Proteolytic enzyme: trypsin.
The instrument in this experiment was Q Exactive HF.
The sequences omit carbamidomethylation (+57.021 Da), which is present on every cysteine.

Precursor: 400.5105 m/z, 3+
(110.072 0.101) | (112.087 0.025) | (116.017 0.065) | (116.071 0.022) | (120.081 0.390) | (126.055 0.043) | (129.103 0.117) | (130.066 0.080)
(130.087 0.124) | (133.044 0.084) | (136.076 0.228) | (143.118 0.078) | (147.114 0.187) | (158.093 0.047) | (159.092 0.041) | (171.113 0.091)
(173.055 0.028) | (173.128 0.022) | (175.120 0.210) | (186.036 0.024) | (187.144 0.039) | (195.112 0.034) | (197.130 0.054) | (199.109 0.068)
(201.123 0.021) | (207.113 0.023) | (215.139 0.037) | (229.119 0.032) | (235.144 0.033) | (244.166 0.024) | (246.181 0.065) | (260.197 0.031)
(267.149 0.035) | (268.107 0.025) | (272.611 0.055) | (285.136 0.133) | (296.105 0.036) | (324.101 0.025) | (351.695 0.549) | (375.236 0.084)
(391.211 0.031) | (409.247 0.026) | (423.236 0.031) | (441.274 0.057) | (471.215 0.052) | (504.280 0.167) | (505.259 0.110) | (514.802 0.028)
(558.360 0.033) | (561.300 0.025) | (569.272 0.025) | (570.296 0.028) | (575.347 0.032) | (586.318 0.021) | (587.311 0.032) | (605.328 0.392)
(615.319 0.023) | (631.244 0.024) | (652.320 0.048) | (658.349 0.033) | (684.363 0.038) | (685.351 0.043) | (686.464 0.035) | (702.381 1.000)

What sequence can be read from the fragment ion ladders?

The precursor has m/z 400.5105 and charge 3+, which gives a neutral mass of 1198.510 Da.

y series | from C-terminus | start H2O + H+ (19.018):
y1 147.114: +128.096 = K
y2 246.181: +99.067 = V
y3 409.247: +163.066 = Y
y4 569.272: +160.025 = C(+57.02)
Last y -> MH+ (whole peptide): 630.24 = a stretch that the mass alone does not identify

For the b series, read from the N-terminus and start from a proton (1.007):
b2 285.136: +284.129 = a gap consistent with F + H
b3 471.215: +186.079 = W
b4 631.244: +160.029 = C(+57.02)

These steps get as far as {284.129}WCCYVK, leaving the gaps open.

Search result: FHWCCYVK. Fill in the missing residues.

The gap of 284.129 is FH, calculated 284.127.
Total: 1198.505 Da calculated, 1198.510 Da from the precursor.

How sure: near certain
Fragment annotation: y1 +K 147.114, y2 +V 246.181, y3 +Y 409.247, y4 +C 569.272, b2 +FH 285.136, b3 +W 471.215, b4 +C 631.244, y1-H2O 129.103, y1-NH3 130.087, imm H 110.072, imm F 120.081, imm C(cam) 133.044, imm Y 136.076, imm W 159.092